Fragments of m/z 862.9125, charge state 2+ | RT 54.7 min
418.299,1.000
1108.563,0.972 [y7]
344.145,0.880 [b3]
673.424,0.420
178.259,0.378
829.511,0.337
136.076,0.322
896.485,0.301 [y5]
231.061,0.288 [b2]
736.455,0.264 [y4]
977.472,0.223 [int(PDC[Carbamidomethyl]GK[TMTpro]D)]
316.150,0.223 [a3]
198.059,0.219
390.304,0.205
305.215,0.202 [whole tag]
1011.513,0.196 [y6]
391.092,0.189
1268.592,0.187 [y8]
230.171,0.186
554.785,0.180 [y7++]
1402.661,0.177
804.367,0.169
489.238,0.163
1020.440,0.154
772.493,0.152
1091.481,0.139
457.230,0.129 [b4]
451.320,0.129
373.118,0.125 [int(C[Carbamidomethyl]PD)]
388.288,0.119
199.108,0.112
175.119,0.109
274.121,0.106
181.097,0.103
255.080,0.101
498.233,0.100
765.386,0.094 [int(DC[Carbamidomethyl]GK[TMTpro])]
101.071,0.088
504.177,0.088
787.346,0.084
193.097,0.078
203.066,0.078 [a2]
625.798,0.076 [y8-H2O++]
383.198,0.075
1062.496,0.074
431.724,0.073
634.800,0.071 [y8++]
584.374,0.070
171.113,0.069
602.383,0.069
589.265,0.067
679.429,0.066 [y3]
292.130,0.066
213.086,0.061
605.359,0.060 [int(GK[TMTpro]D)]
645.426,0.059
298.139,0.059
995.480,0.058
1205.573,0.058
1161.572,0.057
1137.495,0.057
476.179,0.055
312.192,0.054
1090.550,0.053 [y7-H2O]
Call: DDILC[Carbamidomethyl]PDC[Carbamidomethyl]GK[TMTpro]DI (99%)
Modifications: carbamidomethylation on C5, carbamidomethylation on C8 and a TMTpro tag on K10 | Calculated mass: 1723.8082 Da | Matched intensity: 42% | Backbone bonds with an ion: 8 of 11 | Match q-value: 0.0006 | Precursor neutral mass: 1723.810 Da | Order taken from the database: K10-I12

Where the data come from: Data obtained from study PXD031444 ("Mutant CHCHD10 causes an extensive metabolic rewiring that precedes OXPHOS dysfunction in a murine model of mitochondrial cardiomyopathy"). Species sampled: Mus musculus. Recorded for this sample: material: heart. Peptides were generated by digestion with trypsin. Fragment spectra were generated by HCD and measured on Orbitrap Fusion Lumos.